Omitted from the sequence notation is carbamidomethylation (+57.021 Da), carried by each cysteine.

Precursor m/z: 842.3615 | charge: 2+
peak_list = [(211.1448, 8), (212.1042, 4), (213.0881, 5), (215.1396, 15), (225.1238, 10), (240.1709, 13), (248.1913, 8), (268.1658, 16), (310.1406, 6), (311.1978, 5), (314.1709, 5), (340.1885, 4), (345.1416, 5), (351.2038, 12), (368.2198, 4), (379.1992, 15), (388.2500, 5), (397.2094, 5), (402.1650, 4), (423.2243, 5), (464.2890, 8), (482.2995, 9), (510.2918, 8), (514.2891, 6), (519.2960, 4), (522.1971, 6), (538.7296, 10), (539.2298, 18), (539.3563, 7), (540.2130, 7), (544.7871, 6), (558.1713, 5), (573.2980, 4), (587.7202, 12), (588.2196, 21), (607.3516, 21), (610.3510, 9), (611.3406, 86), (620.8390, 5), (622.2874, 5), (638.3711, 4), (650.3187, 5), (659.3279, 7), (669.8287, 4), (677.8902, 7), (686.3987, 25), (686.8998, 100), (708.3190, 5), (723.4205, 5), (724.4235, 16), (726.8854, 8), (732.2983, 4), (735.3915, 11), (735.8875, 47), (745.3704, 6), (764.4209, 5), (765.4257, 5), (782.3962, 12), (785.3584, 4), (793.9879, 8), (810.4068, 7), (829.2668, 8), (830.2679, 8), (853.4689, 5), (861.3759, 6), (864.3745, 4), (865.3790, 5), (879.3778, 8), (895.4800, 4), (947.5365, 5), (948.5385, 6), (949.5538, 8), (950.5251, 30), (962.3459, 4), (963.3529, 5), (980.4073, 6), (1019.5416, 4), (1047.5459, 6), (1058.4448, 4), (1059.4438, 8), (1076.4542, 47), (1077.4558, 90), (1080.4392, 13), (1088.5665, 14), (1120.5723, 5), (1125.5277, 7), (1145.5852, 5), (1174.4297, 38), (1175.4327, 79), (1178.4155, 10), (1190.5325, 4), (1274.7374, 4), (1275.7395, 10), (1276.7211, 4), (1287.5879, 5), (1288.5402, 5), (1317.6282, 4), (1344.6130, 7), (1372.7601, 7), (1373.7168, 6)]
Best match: ELGPLPDDDDMAS[+79.9663]PK[+4.0251]
Estimated probability: 99%
Modifications: phosphorylation on S13 and a SILAC label on K15; Monoisotopic mass: 1682.7048 Da; Matched intensity: 18%; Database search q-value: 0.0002; Organism: Homo sapiens; Precursor neutral mass: 1682.708 Da; Order taken from the database: E1-P4, D10-S13, P14-K15
Fragment ions: y2 +PK[+4.0251] at 248.1913, y6 at 732.2983, y8 +DD at 962.3459, y10 +PD at 1174.4297, y10++ at 587.7202, b4 at 397.2094, b5 +L at 510.2918, b6 +P at 607.3516, y4-H3PO4 at 388.2500, y5-H3PO4 at 519.2960, y8-H3PO4 at 864.3745, y10-H3PO4 at 1076.4542, y10-H3PO4++ at 538.7296, b2-H2O at 225.1238, b4-H2O at 379.1992, a2 at 215.1396, a5 at 482.2995

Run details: The sample derives from Homo sapiens. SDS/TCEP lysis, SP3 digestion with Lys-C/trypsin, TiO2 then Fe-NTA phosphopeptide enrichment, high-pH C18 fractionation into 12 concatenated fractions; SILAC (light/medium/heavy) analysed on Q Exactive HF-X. Conditions of this sample: strain: Jurkat (CD22BBz CAR clone) co-incubated with NALM6; material: cells; time: 15 min co-incubation; extract: phosphopeptides (TiO2 and Fe-NTA enrichment); fraction: high pH fraction 6. Digestion was done with trypsin. Fragment spectra were generated by HCD and measured on Q Exactive HF-X.